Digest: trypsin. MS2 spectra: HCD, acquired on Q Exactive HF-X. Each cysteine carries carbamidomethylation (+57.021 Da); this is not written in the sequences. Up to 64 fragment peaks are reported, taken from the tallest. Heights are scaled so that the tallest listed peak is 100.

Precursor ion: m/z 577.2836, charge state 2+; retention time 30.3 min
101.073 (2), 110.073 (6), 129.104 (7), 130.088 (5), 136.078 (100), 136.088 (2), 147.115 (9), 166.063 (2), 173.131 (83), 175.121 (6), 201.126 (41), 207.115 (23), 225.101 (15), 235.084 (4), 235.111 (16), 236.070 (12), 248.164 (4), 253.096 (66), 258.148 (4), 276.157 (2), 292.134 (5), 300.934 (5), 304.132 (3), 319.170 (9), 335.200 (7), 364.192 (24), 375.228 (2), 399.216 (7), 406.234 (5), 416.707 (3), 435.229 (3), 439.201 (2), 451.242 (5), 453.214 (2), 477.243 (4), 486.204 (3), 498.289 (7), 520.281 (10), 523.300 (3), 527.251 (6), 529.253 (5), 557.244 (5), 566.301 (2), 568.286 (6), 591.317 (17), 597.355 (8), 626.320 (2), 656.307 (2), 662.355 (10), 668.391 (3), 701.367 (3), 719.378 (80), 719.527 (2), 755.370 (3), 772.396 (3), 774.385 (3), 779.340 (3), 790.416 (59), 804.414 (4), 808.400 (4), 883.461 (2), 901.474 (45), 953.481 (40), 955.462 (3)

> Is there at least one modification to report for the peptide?
No, none to report.

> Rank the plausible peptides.
DHPSINDVEK - near certain

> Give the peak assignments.
110.073 immonium H; 129.104 y1-H2O; 130.088 y1-NH3; 147.115 y1; 225.101 a2; 235.084 b2-H2O; 253.096 b2; 258.148 y2-H2O; 276.157 y2; 375.228 y3; 451.242 y8^2; 527.251 internal-PSIND; 568.286 precursor-H2O^2; 626.320 internal-PSINDV; 779.340 b7; 804.414 y7; 883.461 y8-H2O; 901.474 y8
Apparently also in the isolation window: SLYAGAANASTK/2 at m/z 577.30, with 201.126 b2; 248.164 y2; 364.192 b3; 406.234 y4; 435.229 b4; 520.281 y5; 591.317 y6; 662.355 y7; 719.378 y8; 790.416 y9; 953.481 y10